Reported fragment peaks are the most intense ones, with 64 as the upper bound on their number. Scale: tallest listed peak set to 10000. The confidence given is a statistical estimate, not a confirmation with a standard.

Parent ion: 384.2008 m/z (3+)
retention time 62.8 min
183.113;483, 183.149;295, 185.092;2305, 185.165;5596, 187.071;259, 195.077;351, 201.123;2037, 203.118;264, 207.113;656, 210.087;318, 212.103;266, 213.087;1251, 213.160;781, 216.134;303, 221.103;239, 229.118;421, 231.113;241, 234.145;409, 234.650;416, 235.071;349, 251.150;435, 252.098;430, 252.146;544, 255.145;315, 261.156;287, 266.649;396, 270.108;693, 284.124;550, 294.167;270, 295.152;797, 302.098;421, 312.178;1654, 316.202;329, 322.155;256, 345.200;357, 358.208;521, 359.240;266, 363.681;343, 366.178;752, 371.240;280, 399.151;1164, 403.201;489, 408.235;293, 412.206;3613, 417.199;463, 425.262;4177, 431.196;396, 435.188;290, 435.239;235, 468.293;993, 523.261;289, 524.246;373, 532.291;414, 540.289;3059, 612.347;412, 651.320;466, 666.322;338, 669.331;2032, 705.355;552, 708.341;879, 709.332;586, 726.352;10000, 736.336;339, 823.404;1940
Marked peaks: 185.09: internal DP-CO, 185.17: a2, 187.07: internal GE, 201.12: internal ID-CO, 213.09: internal DP, 213.16: b2, 229.12: internal ID, 251.15: internal LH, 270.11: internal DPG, 284.12: internal PGE, 294.17: y2-H2O, 295.15: y2-NH3, 302.10: internal GED, 312.18: y2, 363.68: y6²⁺, 366.18: internal DLH, 399.15: internal DPGE, 403.20: y7-H2O²⁺, 408.24: y3-NH3, 412.21: y7²⁺, 425.26: y3, 523.26: y4-NH3, 540.29: y4, 651.32: y5-H2O, 669.33: y5, 708.34: y6-H2O, 709.33: y6-NH3, 726.35: y6, 823.40: y7
Peptide matches:
1. VIDPGEDLHR (firm)
PTMs: none
Calculated mass: 1149.5778 Da
Matched intensity: 78%
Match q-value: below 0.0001
Protein match: CBS domain protein (CT2044, Q8KAV7)
Position in protein: 67-76
Protein's organism: Chlorobaculum tepidum
Order not shown by the fragments: V1-I2, H9-R10

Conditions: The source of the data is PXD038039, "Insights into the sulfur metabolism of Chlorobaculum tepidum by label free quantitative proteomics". Origin (species): Chlorobaculum tepidum TLS. Experimental condition: material: whole cell lysate; time: 20 hours post incubation. Peptides were produced with trypsin as the protease. How were the ions fragmented? By HCD.